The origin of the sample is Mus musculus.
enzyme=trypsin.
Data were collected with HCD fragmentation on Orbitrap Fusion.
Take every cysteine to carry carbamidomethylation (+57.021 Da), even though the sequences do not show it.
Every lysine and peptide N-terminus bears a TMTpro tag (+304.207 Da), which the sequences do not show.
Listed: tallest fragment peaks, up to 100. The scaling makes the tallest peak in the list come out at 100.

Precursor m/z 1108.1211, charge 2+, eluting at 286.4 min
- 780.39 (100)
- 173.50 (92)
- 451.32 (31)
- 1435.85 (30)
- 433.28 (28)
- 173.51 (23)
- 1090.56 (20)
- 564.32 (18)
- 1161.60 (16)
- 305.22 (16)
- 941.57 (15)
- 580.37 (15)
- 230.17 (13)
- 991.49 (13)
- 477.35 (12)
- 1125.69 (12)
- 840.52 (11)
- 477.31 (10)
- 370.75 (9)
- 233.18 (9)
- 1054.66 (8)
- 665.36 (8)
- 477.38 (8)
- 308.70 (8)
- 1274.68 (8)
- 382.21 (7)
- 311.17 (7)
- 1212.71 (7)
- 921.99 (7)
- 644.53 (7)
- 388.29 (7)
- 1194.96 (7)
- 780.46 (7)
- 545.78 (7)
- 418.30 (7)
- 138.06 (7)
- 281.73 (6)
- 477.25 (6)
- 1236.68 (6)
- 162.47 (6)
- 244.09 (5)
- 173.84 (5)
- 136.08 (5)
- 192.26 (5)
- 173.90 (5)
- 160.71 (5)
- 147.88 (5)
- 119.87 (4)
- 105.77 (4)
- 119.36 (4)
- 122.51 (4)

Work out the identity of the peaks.
451.32 → y1
580.37 → y2
840.52 → y4
941.57 → y5
1054.66 → y6
1125.69 → y7
1435.85 → y10
433.28 → b1
564.32 → b2
665.36 → b3
780.39 → b4
991.49 → b6
1090.56 → b7
1161.60 → b8
1274.68 → b9
311.17 → internal PNV
382.21 → internal PNVA
305.22 → intact tag

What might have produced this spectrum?
QMTDPNVALTFLEK
Match confidence: almost certain

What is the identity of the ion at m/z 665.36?
mz=665.36; ion=b3; description=the first 3 residues (QMT), charge 1+